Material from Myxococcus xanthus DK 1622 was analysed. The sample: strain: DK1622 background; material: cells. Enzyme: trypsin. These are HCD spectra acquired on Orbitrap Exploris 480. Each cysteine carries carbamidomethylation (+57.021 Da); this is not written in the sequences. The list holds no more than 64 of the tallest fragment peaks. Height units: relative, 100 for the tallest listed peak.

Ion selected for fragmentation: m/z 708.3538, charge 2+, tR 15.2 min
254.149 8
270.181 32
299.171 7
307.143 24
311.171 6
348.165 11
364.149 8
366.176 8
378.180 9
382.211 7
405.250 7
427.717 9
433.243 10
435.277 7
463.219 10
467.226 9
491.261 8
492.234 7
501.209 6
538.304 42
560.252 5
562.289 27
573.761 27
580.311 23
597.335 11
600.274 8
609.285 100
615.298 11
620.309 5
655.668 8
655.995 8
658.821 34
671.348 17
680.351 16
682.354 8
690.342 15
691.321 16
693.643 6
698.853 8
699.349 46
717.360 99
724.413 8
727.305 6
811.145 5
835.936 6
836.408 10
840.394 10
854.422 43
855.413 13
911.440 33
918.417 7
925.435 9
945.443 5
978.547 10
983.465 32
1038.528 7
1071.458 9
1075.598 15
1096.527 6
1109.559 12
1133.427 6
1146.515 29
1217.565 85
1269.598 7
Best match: VVAYEHPELACK, probability 99%
Formula: C63H98N16O19S | Mass error: +1.1 ppm | Explained intensity: 66% | From protein: Polyketide synthase type I (MXAN_4300, Q1D4E8) | Protein positions: 980-991 | Organism: Myxococcus xanthus
Annotated peaks: {"270.181": "b_3+", "307.143": "y_2+", "364.149": "AYE internal", "378.180": "y_3+", "405.250": "a_4+", "427.717": "y_7++", "433.243": "b_4+", "463.219": "b_8++", "491.261": "y_4+", "492.234": "y_8++", "501.209": "AYEH internal", "562.289": "b_5+", "573.761": "y_9++", "600.274": "y_10-H2O++", "609.285": "y_10++", "620.309": "y_5+", "658.821": "y_11++", "671.348": "a_6+", "699.349": "b_6+", "717.360": "y_6+", "836.408": "y_7-H2O+", "854.422": "y_7+", "925.435": "b_8+", "983.465": "y_8+", "1038.528": "b_9+", "1109.559": "b_10+", "1146.515": "y_9+", "1217.565": "y_10+", "1269.598": "b_11+"}